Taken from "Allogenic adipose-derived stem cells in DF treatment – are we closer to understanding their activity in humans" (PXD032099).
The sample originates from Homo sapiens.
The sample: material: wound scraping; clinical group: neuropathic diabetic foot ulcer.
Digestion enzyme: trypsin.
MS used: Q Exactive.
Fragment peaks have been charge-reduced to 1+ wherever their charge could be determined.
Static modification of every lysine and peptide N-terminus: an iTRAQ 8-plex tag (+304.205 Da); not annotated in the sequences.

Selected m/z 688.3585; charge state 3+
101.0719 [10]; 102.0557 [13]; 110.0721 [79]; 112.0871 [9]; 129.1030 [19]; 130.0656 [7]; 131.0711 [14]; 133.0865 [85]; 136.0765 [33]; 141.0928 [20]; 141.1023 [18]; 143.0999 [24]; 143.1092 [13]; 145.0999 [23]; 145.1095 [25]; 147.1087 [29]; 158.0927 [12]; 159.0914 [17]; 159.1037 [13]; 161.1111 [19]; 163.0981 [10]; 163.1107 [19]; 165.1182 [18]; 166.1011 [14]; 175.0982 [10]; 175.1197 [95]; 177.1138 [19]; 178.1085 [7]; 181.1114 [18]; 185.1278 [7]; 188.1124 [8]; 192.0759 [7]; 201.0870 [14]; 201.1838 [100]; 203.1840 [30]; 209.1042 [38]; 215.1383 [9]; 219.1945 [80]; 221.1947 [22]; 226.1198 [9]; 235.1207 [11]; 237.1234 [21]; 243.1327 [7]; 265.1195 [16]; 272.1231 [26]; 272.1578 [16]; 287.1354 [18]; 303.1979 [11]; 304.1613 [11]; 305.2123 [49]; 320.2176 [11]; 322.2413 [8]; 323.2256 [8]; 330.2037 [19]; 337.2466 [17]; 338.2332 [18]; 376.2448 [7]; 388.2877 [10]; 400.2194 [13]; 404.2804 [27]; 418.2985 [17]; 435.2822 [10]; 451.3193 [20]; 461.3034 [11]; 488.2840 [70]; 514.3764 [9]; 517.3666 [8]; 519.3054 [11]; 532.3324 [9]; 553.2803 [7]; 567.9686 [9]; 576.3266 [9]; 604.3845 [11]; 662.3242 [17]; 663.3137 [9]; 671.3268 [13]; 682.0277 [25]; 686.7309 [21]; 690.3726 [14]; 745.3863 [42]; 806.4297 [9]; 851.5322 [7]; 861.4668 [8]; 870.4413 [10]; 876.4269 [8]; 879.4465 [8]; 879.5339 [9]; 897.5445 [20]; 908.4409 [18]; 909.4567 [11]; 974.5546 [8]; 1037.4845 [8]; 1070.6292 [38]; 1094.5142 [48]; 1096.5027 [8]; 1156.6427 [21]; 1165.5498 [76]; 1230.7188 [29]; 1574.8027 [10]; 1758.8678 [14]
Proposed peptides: not identified
Precursor neutral mass: 2062.054 Da